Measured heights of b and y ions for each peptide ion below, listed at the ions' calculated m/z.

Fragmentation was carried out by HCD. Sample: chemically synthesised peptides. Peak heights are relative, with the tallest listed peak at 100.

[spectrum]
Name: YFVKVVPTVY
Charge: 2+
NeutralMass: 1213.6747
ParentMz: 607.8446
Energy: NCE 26
m/z	Intensity	ion
182.08	83	y1
281.15	43	y2
311.14	17	b2
382.20	2	y3
410.21	6	b3
417.25	5	b7(2+)
467.77	16	b8(2+)
479.25	54	y4
517.31	5	b9(2+)
538.30	5	b4
578.32	5	y5
637.37	21	b5
736.44	79	b6
805.48	9	y7
833.49	4	b7
904.55	23	y8
934.54	100	b8
1033.61	69	b9
1051.62	4	y9

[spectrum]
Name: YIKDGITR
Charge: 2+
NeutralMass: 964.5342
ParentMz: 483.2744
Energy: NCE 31
m/z	Intensity	ion
175.12	4	y1
276.17	2	y2
277.15	6	b2
345.20	31	y6(2+)
401.74	12	y7(2+)
446.27	33	y4
561.30	52	y5
689.39	100	y6
802.48	9	y7

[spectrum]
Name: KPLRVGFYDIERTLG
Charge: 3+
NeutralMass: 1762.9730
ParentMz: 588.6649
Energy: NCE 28
m/z	Intensity	ion
189.12	2	y2
399.75	2	b7(2+)
446.27	1	y4
481.28	2	b8(2+)
538.80	5	b9(2+)
575.31	5	y5
595.34	2	b10(2+)
688.40	6	y6
713.38	1	y12(2+)
769.92	7	y13(2+)
803.43	6	y7
818.45	100	y14(2+)
966.49	2	y8

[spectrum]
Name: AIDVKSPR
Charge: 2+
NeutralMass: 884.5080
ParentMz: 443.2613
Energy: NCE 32
m/z	Intensity	ion
175.12	4	y1
185.13	22	b2
244.15	7	y4(2+)
272.17	7	y2
293.69	19	y5(2+)
300.16	36	b3
351.20	30	y6(2+)
359.20	31	y3
399.22	2	b4
407.74	13	y7(2+)
487.30	53	y4
586.37	36	y5
701.39	100	y6
814.48	2	y7

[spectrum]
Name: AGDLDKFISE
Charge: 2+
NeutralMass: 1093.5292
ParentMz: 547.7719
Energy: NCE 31
m/z	Intensity	ion
129.07	14	b2
148.06	49	y1
235.09	100	y2
244.09	39	b3
348.18	3	y3
357.18	3	b4
426.23	1	y7(2+)
472.20	8	b5
474.25	2	b9(2+)
495.24	2	y4
600.30	10	b6
623.34	9	y5
738.37	27	y6
747.37	39	b7
851.45	10	y7
860.45	37	b8
947.48	8	b9
966.48	7	y8
1023.50	6	y9

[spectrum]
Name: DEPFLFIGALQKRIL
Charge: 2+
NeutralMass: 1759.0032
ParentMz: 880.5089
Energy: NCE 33
m/z	Intensity	ion
132.10	4	y1
245.08	23	b2
245.19	4	y2
342.13	26	b3
401.29	12	y3
449.80	2	y8(2+)
489.20	28	b4
506.34	3	y9(2+)
529.38	10	y4
579.87	12	y10(2+)
602.28	30	b5
636.41	16	y11(2+)
657.44	12	y5
709.95	4	y12(2+)
749.35	14	b6
758.47	50	y13(2+)
770.52	15	y6
814.96	3	b14(2+)
823.00	4	y14(2+)
841.56	15	y7
862.43	3	b7
898.58	100	y8
990.49	2	b9
1011.67	57	y9
1158.74	57	y10
1271.82	18	y11
1418.89	4	y12

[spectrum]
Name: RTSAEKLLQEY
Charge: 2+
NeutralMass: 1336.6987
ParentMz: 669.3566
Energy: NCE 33
m/z	Intensity	ion
182.08	52	y1
311.12	6	y2
337.19	6	b6(2+)
393.73	35	b7(2+)
416.23	15	b4
439.18	16	y3
450.27	23	b8(2+)
514.30	18	b9(2+)
545.27	100	b5
578.82	29	b10(2+)
673.36	78	b6
786.45	74	b7
899.53	78	b8
1027.59	28	b9

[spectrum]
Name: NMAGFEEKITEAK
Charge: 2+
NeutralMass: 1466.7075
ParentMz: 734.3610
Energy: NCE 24
m/z	Intensity	ion
147.11	24	y1
218.15	50	y2
246.09	75	b2
317.13	45	b3
448.24	15	y4
561.32	11	y5
576.30	12	y10(2+)
611.82	100	y11(2+)
677.34	23	y12(2+)
689.42	17	y6
818.46	12	y7
947.50	16	y8
1020.48	12	b9
1094.57	18	y9
1151.59	68	y10
1222.63	71	y11
1250.57	21	b11

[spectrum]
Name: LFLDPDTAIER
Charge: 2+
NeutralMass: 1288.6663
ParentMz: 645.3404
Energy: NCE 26
m/z	Intensity	ion
175.12	2	y1
261.16	79	b2
304.16	2	y2
374.24	9	b3
401.21	26	y7(2+)
417.25	2	y3
458.72	4	y8(2+)
488.28	2	y4
489.27	22	b4
515.26	3	y9(2+)
588.80	7	y10(2+)
589.33	6	y5
704.36	3	y6
801.41	100	y7
802.40	19	b7
916.44	49	y8
1029.52	63	y9
1176.59	5	y10

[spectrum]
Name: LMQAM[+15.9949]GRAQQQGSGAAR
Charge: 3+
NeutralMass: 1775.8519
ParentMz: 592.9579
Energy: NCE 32
m/z	Intensity	ion
175.12	4	y1
245.13	15	b2
373.19	10	b3
374.21	4	y4
444.23	3	b4
461.25	5	y5
518.27	27	y6
565.29	3	y11(2+)
593.81	64	y12(2+)
646.33	12	y7
658.81	2	b12(2+)
667.32	31	y13(2+)
702.84	87	y14(2+)
766.87	100	y15(2+)
774.39	7	y8
832.39	17	y16(2+)
902.44	1	y9
973.48	2	y10
1003.48	2	b9

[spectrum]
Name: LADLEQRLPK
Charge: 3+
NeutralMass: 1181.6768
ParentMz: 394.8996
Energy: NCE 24
m/z	Intensity	ion
185.13	8	b2
244.17	10	y2
300.16	3	b3
321.21	3	y5(2+)
385.73	4	y6(2+)
442.27	21	y7(2+)
499.79	64	y8(2+)
513.35	2	y4
535.30	100	y9(2+)
641.41	5	y5
770.45	6	y6
826.44	5	b7

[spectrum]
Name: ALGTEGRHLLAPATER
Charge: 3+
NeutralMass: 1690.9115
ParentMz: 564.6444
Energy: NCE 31
m/z	Intensity	ion
175.12	4	y1
185.13	9	b2
242.15	2	b3
287.15	9	y5(2+)
322.67	2	y6(2+)
405.21	1	y3
411.71	8	b8(2+)
468.26	14	b9(2+)
476.25	3	y4
524.80	10	b10(2+)
560.32	7	b11(2+)
573.30	28	y5
610.85	9	y11(2+)
644.34	16	y6
675.37	10	y12(2+)
725.89	9	y13(2+)
754.40	100	y14(2+)
757.42	13	y7
810.94	5	y15(2+)
822.42	7	b8
870.50	2	y8
935.51	4	b9
1007.56	1	y9
1119.63	3	b11

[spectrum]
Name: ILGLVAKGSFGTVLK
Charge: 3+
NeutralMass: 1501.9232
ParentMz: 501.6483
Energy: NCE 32
m/z	Intensity	ion
147.11	21	y1
227.18	26	b2
260.20	22	y2
284.20	25	b3
359.27	4	y3
468.78	19	y9(2+)
504.30	20	y10(2+)
517.33	7	y5
553.83	26	y11(2+)
610.37	7	y12(2+)
638.88	100	y13(2+)
664.40	8	y6
695.43	56	y14(2+)
751.43	10	y7
808.46	79	y8
936.55	32	y9
1007.59	39	y10
1106.66	10	y11

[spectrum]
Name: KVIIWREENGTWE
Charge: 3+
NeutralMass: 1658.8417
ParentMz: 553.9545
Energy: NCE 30
m/z	Intensity	ion
148.06	100	y1
228.17	6	b2
334.14	32	y2
341.25	7	b3
454.34	5	b4
527.81	3	b8(2+)
584.83	7	b9(2+)
613.34	15	b10(2+)
640.42	2	b5
663.86	68	b11(2+)
756.90	18	b12(2+)
1054.60	1	b8
1225.67	2	b10
1326.72	5	b11